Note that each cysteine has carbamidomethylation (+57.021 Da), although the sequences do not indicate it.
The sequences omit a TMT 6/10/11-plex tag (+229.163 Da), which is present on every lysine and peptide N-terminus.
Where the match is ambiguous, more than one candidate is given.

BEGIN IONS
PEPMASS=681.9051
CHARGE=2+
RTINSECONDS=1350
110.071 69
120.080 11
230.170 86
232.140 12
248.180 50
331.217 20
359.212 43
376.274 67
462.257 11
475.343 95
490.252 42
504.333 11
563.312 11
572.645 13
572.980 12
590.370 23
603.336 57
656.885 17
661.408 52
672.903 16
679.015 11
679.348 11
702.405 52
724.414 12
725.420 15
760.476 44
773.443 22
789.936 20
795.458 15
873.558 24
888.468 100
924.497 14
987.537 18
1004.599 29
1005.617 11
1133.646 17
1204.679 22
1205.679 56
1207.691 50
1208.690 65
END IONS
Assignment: EMLVADVK, 0.99
Monoisotopic mass: 1361.7994 Da | Explained intensity: 60% | Backbone bonds with an ion: 7 of 7 | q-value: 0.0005 | Taxon: Chaetomium thermophilum | Observed mass: 1361.796 Da
Fragment matches: tag ion 230.170 | a1 331.217 | b1 359.212 | y1 376.274 | a2 462.257 | y2 475.343 | b2 490.252 | y3 590.370 | b3 603.336 | y4 661.408 | prec-H2O++ 672.903 | b4 702.405 | y5 760.476 | b5 773.443 | y6 873.558 | b6 888.468 | b7 987.537 | y7 1004.599

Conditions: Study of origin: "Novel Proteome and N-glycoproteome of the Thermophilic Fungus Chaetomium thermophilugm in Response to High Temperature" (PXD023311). Sample source (organism): Thermochaetoides thermophila. Conditions of this sample: strain: CGMCC 3.17990; material: mycelium; medium: CCM medium; time: 3 days growth; temperature: 30, 50 and 55 °C mixed in one TMT set; fraction: 16. Digestion protease: trypsin. Acquisition: HCD on Q Exactive Plus.